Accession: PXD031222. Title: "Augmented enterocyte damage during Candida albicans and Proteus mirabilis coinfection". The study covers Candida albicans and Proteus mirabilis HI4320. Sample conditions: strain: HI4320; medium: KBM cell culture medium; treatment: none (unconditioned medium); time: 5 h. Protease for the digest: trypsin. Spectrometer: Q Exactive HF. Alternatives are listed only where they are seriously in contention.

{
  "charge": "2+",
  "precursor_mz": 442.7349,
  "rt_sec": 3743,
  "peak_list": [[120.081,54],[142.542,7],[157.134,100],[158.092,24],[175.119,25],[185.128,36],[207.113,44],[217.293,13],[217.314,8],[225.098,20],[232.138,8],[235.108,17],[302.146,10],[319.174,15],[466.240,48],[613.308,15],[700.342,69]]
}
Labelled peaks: 175.119: y1+ | 232.138: y2+ | 319.174: y3+ | 466.240: y4+ | 613.308: y5+ | 700.342: y6+ | 185.128: b2+ | 158.092: y1-NH3+ | 302.146: y3-NH3+ | 157.134: a2+ | 207.113: internal-SF-CO | 235.108: internal-SF | 120.081: Imm-F
Candidates:
#1 ALSFFSGR | secure
Elemental formula: C41H61N11O11 | Share of listed intensity explained: 91% | Bond coverage: 6 of 7 | Species: Proteus mirabilis | Precursor neutral mass: 883.455 Da